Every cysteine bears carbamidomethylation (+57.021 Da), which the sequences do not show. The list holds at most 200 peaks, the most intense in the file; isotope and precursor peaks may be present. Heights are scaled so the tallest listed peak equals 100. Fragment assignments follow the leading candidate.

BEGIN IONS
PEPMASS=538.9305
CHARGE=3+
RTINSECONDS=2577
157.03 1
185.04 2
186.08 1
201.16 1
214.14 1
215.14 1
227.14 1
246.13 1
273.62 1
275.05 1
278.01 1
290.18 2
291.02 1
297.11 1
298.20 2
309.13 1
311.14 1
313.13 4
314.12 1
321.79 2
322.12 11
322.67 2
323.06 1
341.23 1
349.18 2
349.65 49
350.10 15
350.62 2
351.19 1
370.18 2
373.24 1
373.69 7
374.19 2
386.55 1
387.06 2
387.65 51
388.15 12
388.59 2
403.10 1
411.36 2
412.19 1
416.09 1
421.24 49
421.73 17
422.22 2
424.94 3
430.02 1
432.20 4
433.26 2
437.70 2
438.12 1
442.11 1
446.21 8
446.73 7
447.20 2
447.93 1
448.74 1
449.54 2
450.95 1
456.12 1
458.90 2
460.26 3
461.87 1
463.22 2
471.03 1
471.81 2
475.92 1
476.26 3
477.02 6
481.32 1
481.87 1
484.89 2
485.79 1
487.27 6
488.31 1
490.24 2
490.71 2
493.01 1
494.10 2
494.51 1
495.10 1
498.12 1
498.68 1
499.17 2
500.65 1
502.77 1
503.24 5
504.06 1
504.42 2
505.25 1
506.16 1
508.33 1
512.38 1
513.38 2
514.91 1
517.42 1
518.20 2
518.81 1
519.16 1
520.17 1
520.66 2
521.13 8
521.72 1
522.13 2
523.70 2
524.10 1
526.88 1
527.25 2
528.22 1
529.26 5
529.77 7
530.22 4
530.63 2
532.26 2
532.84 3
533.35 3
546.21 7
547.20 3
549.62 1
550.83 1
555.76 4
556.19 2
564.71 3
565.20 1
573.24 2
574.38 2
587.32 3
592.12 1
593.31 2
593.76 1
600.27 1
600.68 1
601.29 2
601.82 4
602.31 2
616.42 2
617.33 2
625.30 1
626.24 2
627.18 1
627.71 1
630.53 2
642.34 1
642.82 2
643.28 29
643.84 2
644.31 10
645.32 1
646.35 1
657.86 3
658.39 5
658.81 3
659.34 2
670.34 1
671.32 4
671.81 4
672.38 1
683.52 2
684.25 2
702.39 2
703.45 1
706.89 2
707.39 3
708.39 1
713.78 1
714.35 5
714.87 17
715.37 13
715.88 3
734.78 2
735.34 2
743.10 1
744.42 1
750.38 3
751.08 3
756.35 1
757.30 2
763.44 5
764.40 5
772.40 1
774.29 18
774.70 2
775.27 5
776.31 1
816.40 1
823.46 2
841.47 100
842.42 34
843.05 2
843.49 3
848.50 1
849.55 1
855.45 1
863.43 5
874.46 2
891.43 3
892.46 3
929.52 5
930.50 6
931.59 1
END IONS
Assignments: 487.27: y4, 744.42: y7 +GSL, 841.47: y8 +P, 421.24: y8++, 642.82: y12++, 706.89: y13++ +Q, 432.20: b4, 546.21: b5 +N, 643.28: b6 +P, 670.34: y6-NH3, 823.46: y8-H2O, 313.13: b3-H2O, 314.12: b3-NH3, 528.22: b5-H2O, 625.30: b6-H2O, 626.24: b6-NH3, 756.35: b7-H2O, 757.30: b7-NH3, 707.39: y13++ iso1
Best candidate: MAQTNPMPGSLGPWK (90%)
Formula: C71H111N19O20S2
Calculated mass: 1613.7694 Da
Share of listed intensity explained: 27%
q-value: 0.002
Measured neutral mass: 1613.770 Da
Likely also present: ALQFLEQVK, charge 2, m/z 538.31; its peaks: 460.26: b4, 702.39: b6, 763.44: y6, 929.52: b8

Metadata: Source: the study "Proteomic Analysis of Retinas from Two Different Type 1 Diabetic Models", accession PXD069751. Sample: Mus musculus. Retinas homogenized in Tris with lithium dodecyl sulfate, reduced, alkylated, methanol-precipitated, trypsin digested, HLB cleanup; nanoLC (Aurora C18, 120 min gradient) with DIA on Orbitrap Eclipse, HCD. The sample: material: retina. The protease here was trypsin. Peptides were fragmented with CID and the spectra were recorded on Orbitrap Eclipse.